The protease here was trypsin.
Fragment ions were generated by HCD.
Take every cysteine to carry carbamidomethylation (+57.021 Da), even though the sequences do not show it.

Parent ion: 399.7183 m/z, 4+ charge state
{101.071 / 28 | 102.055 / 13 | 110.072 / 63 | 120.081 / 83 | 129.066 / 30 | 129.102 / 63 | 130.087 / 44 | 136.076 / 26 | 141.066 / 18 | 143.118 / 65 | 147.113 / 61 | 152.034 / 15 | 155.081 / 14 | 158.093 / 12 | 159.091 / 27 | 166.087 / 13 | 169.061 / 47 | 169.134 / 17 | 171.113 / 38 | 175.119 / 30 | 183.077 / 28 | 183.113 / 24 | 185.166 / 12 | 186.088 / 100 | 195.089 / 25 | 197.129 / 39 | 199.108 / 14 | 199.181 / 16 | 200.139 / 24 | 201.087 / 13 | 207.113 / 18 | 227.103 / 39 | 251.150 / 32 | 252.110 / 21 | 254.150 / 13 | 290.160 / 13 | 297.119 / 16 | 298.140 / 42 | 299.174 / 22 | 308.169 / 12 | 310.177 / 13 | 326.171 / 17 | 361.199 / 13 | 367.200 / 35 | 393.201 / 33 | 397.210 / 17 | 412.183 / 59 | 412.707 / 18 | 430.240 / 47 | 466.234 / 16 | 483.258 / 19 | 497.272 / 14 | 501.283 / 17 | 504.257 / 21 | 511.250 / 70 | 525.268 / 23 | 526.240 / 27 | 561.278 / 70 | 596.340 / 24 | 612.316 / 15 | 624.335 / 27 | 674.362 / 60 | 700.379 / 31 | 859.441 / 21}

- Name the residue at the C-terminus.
  K, that is, lysine.

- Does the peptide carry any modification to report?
  Negative.

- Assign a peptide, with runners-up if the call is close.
  * VPEANILGQIGHGYK	very strong

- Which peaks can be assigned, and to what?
  101.071 immonium Q | 102.055 immonium E | 110.072 immonium H | 129.102 y1-18 | 130.087 y1-17 | 136.076 immonium Y | 147.113 y1 | 169.134 a2 | 197.129 b2 | 252.110 internal GHG | 298.140 internal PEA | 299.174 internal ANI | 310.177 y2 | 326.171 b3 | 367.200 y3 | 393.201 y7-17^2 | 397.210 b4 | 412.183 internal PEAN | 483.258 a5 | 504.257 y4 | 511.250 b5 | 525.268 internal PEANI | 561.278 y5 | 596.340 a6 | 624.335 b6 | 674.362 y6 | 859.441 y8

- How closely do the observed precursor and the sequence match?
  Theoretical m/z 399.7190; mass error -1.7 ppm.

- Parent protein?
  Short/branched chain specific acyl-CoA dehydrogenase, mitochondrial (ACADSB, P45954), residues 270 to 284.

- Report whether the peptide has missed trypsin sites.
  No, none.

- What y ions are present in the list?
  y1, y2, y3, y4, y5, y6 and y8.